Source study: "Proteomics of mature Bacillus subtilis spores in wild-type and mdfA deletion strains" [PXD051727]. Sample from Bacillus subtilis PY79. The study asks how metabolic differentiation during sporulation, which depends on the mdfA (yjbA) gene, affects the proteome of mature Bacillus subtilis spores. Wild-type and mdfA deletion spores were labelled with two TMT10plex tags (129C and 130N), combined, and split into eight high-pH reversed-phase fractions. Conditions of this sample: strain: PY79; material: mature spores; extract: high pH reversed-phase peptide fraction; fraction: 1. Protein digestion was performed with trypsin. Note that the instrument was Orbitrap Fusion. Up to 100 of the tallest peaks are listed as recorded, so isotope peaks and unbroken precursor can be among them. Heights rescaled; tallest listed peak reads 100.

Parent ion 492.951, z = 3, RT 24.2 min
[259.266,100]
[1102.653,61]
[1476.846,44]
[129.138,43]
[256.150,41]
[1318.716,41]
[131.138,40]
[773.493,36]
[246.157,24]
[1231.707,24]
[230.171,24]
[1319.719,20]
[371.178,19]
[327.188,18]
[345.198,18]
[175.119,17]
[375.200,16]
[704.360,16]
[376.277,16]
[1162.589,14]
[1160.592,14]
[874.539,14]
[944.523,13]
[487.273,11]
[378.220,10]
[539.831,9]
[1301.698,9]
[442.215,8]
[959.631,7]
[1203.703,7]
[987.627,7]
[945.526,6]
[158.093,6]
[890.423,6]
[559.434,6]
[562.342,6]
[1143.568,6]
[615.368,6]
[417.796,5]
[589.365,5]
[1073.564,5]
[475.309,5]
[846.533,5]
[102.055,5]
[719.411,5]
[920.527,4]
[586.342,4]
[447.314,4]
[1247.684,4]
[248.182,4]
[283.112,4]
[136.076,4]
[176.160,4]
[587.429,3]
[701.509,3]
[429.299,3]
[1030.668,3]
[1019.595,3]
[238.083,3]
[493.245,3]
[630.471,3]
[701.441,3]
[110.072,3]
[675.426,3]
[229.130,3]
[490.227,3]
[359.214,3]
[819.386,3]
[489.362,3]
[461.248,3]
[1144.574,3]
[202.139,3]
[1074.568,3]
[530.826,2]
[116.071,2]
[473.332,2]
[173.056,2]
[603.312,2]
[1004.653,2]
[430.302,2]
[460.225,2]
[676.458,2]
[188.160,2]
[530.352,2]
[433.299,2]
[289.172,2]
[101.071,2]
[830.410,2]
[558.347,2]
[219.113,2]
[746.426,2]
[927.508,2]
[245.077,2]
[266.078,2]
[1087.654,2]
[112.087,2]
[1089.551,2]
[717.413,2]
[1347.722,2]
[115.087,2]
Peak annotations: 175.119 -> y1 +R, 246.157 -> y2 +A, 375.200 -> y3 +E, 490.227 -> y4 +D, 603.312 -> y5 +L, 704.360 -> y6 +T, 819.386 -> y7 +D, 890.423 -> y8 +A, 587.429 -> b1 +[TMT6plex]-K[TMT6plex], 773.493 -> b3 +AD, 874.539 -> b4 +T, 987.627 -> b5 +L, 1102.653 -> b6 +D, 1231.707 -> b7 +E, 158.093 -> y1-NH3, 229.130 -> y2-NH3, 559.434 -> a1, 630.471 -> a2, 959.631 -> a5, 1203.703 -> a7, 487.273 -> parent-NH3^3, 1476.846 -> parent, 102.055 -> immonium E, 112.087 -> immonium R-NH3, 230.171 -> tag ion, 129.138 -> reporter, 131.138 -> reporter
Call: [TMT6plex]-K[TMT6plex]ADTLDEAR
Certainty: 99%
Other contenders: none close
Mods: a TMT 6/10/11-plex tag on the N-terminus and a TMT 6/10/11-plex tag on K1; Formula: C57[13C]8H111N15[15N]2O21; Calculated monoisotopic mass: 1475.8350 Da; Bond coverage: 8 of 8; Organism: Bacillus subtilis; Measured neutral mass: 1475.831 Da; Order taken from the database: none